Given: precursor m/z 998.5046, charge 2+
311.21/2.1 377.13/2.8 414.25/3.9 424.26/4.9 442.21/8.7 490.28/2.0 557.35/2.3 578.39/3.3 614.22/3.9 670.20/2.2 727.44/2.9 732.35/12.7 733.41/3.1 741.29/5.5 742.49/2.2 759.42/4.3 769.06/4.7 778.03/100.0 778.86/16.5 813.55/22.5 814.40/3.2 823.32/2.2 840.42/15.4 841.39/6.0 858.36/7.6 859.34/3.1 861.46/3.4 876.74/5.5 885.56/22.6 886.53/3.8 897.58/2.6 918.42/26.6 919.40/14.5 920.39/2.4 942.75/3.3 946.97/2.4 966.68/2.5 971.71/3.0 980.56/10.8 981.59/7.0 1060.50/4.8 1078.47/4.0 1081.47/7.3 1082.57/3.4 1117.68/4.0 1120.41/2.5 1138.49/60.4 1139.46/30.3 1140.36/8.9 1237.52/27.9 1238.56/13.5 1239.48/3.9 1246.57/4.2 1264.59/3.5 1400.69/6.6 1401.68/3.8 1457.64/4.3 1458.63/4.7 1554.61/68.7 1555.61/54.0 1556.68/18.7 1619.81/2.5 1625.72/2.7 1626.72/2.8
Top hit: LIGSAPGYVGYGEGGQLTEK
Est. probability: 0.99
Also possible: nothing close
Modifications: none | Calculated monoisotopic mass: 1994.9949 Da | Precursor mass error: -0.1 ppm | Share of listed intensity explained: 83% | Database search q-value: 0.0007 | Order not fixed by the main ion series: G3-S4, G14-Q16, T18-K20
Labelled peaks: y15^2 (778.03), y15 (1554.61), y11 (1138.49), y15+i (1555.61), y11+i (1139.46), y12 (1237.52), y9 (918.42), y18^2 (885.56), y16^2 (813.55), b9-18 (840.42), y9+i (919.40), y12+i (1238.56), y7 (732.35), b5 (442.21), b9 (858.36), y10 (1081.47), y13 (1400.69), b8-18 (741.29), b5-18 (424.26), b11-18 (1060.50), y14+i (1458.63), y14 (1457.64), b8 (759.42), b13-18 (1246.57), b11 (1078.47), a5 (414.25), y13+i (1401.68), b13 (1264.59), y10+i (1082.57), y8 (861.46), b7-18 (578.39), y7+i (733.41), b9+i (859.34), y3 (377.13), y16+i (1626.72), y16 (1625.72), b10-18 (897.58), b17 (1619.81), y11-18 (1120.41), b8-18+i (742.49), y4 (490.28)

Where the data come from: Proteolytic enzyme: trypsin. Instrument: LTQ Orbitrap Velos, CID. Fragment m/z values are accurate only to about 0.5.